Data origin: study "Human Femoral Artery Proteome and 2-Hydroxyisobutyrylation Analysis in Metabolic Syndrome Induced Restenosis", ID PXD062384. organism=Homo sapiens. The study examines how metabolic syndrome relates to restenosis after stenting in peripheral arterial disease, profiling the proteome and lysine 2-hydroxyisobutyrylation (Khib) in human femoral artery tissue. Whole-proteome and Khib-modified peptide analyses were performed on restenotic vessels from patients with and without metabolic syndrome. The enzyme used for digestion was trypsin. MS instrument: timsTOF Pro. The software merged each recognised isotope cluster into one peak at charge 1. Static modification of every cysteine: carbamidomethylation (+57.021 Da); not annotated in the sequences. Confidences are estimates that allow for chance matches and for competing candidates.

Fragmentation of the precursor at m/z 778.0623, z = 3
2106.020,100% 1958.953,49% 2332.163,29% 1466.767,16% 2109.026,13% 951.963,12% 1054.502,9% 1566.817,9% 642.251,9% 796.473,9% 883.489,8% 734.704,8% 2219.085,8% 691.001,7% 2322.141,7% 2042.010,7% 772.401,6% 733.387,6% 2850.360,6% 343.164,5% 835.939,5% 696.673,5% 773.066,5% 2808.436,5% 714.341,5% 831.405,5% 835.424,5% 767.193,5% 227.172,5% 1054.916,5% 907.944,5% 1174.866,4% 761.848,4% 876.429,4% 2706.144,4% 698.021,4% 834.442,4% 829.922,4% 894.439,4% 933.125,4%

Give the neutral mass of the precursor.
2331.165 Da, i.e. (m/z − 1.00728) × 3.

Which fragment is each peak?
796.473: y7
883.489: y8
733.387: y13²⁺
1566.817: y14
834.442: y15²⁺
907.944: y16²⁺
1958.953: y18
2106.020: y19
2219.085: y20
227.172: b2
951.963: b17²⁺
2042.010: y19-CH4SO
772.401: parent-NH3³⁺

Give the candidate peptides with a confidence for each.
LLFGSM(+15.99)TTPANWNSPLRPGEK
Match confidence: firm